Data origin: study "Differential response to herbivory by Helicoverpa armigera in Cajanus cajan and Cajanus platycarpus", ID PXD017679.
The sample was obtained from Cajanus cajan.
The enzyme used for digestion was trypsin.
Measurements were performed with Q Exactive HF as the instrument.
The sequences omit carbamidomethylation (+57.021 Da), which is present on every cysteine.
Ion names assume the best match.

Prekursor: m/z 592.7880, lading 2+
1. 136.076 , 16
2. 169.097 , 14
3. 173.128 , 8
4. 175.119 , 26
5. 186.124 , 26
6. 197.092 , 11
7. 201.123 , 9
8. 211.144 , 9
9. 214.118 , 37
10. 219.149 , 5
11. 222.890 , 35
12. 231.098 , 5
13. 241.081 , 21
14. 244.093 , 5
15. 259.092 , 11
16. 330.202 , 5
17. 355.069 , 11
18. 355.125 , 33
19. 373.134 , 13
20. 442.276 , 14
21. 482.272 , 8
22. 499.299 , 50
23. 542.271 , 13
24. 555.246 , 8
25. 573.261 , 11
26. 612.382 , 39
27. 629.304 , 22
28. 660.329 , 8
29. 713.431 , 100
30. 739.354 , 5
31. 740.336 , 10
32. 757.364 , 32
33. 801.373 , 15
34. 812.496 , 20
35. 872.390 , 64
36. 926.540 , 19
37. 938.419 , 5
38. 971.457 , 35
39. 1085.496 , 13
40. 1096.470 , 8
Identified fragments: 175.119 y1+ +R; 542.271 y4+ +GFY; 629.304 y5+ +S; 757.364 y6+ +Q; 872.390 y7+ +D; 971.457 y8+ +V; 1085.496 y9+ +N; 214.118 b2+ +VN; 739.354 y6-H2O+; 740.336 y6-NH3+; 197.092 b2-NH3+; 186.124 a2+; 136.076 immonium Y
Peptide call: VNVDQSGFYR - very strong
Modified residues: none; Intensity explained: 39%; Bond coverage: 7 of 9; Organism: Cajanus cajan; Neutral mass: 1183.561 Da